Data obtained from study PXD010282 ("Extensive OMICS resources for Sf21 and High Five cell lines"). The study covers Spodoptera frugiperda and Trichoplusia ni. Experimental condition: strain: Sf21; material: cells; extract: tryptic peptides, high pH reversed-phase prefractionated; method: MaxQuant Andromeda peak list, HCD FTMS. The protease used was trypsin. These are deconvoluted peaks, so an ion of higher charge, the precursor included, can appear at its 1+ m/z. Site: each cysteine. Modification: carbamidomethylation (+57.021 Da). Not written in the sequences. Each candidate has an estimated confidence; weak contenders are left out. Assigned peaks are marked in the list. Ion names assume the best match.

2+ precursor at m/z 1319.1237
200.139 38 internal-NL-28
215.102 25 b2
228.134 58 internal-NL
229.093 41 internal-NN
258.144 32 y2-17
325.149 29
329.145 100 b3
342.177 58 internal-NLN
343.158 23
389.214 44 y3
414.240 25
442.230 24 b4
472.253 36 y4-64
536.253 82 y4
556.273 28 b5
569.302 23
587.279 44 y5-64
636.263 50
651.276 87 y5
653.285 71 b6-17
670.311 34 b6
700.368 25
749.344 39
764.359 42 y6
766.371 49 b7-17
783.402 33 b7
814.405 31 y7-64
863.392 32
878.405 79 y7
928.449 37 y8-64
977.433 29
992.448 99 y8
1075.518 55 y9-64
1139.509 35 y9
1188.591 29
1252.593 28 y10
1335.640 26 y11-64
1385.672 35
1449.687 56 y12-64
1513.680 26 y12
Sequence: VDNLNNLNNINM[Oxidation]LFNNLDM[Oxidation]NQK (99%)
PTMs: oxidation on M12 and oxidation on M19; Elemental formula: C109H177N33O39S2; Calculated monoisotopic mass: 2636.2323 Da; Backbone bonds with an ion: 15 of 21; Observed mass: 2636.233 Da; Order taken from the database: V1-D2, N8-I10, N11-M12, N20-K22